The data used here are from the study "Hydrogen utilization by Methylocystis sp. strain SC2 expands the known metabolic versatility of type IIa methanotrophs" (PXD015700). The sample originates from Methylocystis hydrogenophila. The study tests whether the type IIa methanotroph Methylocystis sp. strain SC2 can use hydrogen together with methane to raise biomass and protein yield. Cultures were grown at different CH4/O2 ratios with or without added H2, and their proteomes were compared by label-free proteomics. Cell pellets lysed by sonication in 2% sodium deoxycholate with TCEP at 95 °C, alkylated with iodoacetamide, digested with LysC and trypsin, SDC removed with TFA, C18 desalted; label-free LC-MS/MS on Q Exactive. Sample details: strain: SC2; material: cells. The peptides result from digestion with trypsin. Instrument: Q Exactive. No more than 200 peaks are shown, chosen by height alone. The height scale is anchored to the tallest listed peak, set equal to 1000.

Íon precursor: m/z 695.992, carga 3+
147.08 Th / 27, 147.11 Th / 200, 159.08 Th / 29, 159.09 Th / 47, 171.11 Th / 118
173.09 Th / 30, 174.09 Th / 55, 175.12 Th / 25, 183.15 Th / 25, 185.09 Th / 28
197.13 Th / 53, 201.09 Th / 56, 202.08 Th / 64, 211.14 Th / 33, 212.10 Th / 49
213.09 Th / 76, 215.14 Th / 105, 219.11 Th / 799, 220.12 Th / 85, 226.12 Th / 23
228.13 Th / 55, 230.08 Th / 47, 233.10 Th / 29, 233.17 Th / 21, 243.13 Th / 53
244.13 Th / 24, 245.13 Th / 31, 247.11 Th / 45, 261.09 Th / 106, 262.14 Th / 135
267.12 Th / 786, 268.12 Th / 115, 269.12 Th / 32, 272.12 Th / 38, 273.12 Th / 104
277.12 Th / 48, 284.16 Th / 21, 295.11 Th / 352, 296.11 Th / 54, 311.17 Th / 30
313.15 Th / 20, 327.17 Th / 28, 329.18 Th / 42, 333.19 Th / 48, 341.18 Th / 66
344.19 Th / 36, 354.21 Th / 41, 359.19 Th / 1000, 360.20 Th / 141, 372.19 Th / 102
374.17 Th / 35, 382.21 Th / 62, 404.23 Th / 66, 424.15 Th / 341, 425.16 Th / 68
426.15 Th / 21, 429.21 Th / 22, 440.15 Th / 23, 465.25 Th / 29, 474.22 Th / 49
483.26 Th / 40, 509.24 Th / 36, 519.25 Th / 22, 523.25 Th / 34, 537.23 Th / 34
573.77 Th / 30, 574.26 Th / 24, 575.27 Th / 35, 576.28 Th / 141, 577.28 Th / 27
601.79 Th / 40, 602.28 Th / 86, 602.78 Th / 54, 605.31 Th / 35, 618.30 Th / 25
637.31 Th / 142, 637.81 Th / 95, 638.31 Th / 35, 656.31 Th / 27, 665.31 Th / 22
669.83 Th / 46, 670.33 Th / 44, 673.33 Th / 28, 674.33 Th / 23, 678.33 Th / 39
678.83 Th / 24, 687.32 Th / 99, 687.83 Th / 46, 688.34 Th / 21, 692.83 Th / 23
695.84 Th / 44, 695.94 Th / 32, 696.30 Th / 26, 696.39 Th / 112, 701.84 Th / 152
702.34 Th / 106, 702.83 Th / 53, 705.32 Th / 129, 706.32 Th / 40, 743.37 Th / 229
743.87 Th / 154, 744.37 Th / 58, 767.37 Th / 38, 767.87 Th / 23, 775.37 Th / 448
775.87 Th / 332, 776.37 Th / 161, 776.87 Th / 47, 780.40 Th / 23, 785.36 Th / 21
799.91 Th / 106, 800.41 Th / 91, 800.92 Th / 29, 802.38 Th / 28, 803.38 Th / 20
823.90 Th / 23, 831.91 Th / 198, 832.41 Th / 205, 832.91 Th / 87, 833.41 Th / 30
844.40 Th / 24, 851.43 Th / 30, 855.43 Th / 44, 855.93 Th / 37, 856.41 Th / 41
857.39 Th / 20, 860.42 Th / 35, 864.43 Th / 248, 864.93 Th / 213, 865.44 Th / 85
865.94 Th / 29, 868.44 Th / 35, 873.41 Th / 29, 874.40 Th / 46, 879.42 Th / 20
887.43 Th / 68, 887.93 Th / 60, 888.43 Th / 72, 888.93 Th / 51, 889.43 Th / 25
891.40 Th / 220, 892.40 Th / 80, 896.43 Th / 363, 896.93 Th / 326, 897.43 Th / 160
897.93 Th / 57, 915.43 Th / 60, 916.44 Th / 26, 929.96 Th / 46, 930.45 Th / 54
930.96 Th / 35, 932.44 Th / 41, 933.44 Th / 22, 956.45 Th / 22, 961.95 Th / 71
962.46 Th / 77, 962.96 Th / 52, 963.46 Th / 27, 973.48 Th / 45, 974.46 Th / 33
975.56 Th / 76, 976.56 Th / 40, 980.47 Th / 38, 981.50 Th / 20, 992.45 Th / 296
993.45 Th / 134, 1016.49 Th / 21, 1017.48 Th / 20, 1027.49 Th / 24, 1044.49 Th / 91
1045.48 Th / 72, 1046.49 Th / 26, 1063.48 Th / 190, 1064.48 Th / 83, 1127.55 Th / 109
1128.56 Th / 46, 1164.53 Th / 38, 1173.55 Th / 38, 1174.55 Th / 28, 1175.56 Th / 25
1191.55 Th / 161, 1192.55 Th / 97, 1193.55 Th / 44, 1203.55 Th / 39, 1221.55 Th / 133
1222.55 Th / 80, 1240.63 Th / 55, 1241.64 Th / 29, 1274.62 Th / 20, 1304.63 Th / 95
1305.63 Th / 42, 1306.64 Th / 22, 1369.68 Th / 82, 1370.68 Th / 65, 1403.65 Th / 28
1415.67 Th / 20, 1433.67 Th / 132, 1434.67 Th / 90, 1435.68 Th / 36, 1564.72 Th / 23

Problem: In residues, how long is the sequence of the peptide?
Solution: Its length is 17 residues.

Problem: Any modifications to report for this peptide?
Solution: Yes: oxidation on M11.

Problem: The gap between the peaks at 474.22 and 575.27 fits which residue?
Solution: Gap 101.05: threonine (T), residue mass 101.05.

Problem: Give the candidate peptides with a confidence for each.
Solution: {"YMEIFEANRPM[+15.9949]LTDPDK": "confident, 99%"}

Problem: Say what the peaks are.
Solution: 147.11: y1; 262.14: y2; 359.19: y3; 474.22: y4; 575.27: y5; 932.44: y8; 601.79: y10²⁺; 637.31: y11²⁺; 701.84: y12²⁺; 775.37: y13²⁺; 831.91: y14²⁺; 896.43: y15²⁺; 961.95: y16²⁺; 295.11: b2; 424.15: b3; 537.23: b4; 244.13: y2-H2O; 341.18: y3-H2O; 868.44: y8-CH4SO; 605.31: y11-CH4SO²⁺; 669.83: y12-CH4SO²⁺; 692.83: y12-H2O²⁺; 743.37: y13-CH4SO²⁺; 799.91: y14-CH4SO²⁺; 864.43: y15-CH4SO²⁺; 887.43: y15-H2O²⁺; 929.96: y16-CH4SO²⁺; 267.12: a2; 509.24: a4; 173.09: internal EA-CO; 185.09: internal DP-CO; 197.13: internal LT-H2O; 201.09: internal EA; 213.09: internal DP; 215.14: internal LT; 233.10: internal ME-CO; 243.13: internal EI; 261.09: internal ME; 277.12: internal FE; 374.17: internal MEI; 268.12: a2 iso1; 269.12: a2 iso2; 296.11: b2 iso1; 360.20: y3 iso1; 425.16: b3 iso1; 637.81: y11²⁺ iso1; 670.33: y12-CH4SO²⁺ iso1; 702.34: y12²⁺ iso1; 702.83: y12²⁺ iso2; 743.87: y13-CH4SO²⁺ iso1; 744.37: y13-CH4SO²⁺ iso2; 775.87: y13²⁺ iso1; 776.37: y13²⁺ iso2; 776.87: y13²⁺ iso3; 800.41: y14-CH4SO²⁺ iso1; 800.92: y14-CH4SO²⁺ iso2; 832.41: y14²⁺ iso1; 832.91: y14²⁺ iso2; 833.41: y14²⁺ iso3; 864.93: y15-CH4SO²⁺ iso1; 865.44: y15-CH4SO²⁺ iso2; 865.94: y15-CH4SO²⁺ iso3; 887.93: y15-H2O²⁺ iso1; 888.43: y15-H2O²⁺ iso2; 888.93: y15-H2O²⁺ iso3; 896.93: y15²⁺ iso1; 897.43: y15²⁺ iso2; 897.93: y15²⁺ iso3; 930.45: y16-CH4SO²⁺ iso1; 930.96: y16-CH4SO²⁺ iso2; 933.44: y8 iso1; 962.46: y16²⁺ iso1; 962.96: y16²⁺ iso2; 963.46: y16²⁺ iso3
Probable co-eluting peptide: GLGTATWEGDAWK (2+, m/z 696.33): 171.11: b2; 228.13: b3; 329.18: b4; 333.19: y2; 404.23: y3; 519.25: y4; 576.28: y5; 705.32: y6; 873.41: b9; 891.40: y7; 992.45: y8; 1063.48: y9; 1164.53: y10; 1221.55: y11